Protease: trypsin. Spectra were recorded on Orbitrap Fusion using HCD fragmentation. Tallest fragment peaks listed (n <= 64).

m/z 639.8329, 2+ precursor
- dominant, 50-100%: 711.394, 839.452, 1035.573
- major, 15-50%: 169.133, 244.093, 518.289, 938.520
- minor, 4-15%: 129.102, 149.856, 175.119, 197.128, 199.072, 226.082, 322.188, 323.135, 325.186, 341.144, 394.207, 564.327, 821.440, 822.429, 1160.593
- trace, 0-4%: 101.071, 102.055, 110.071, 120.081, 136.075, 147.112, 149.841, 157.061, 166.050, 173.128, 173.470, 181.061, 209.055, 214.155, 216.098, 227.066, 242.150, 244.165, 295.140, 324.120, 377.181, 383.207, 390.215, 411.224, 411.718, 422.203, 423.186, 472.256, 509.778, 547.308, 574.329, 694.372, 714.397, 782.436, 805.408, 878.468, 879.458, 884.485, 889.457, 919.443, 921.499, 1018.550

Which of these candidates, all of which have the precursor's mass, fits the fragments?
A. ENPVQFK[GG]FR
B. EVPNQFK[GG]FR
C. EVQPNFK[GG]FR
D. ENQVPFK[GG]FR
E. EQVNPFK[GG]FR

The peptide is ENPVQFK[GG]FR (A). Per candidate, the matched b and y ions number 10 for A, 5 for B, 4 for C, 7 for D and 4 for E.

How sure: near certain, 99%
Ions assigned: 839.452 = y5; 1035.573 = y7; 711.394 = y4; 169.133 = internal PV-28; 938.520 = y6; 518.289 = y7^2; 244.093 = b2; 822.429 = y5-17; 197.128 = internal PV; 564.327 = y3; 226.082 = b2-18; 325.186 = internal PVQ; 322.188 = y2; 175.119 = y1; 323.135 = b3-18; 341.144 = b3; 411.718 = y5-17^2; 216.098 = a2; 422.203 = b4-18; 1018.550 = y7-17; 102.055 = a1; 101.071 = Imm-Q; 921.499 = y6-17; 509.778 = y7-17^2; 120.081 = Imm-F; 694.372 = y4-17; 390.215 = internal FK[GG]; 227.066 = b2-17; 714.397 = internal PVQFK[GG]; 324.120 = b3-17; 472.256 = internal PVQF; 423.186 = b4-17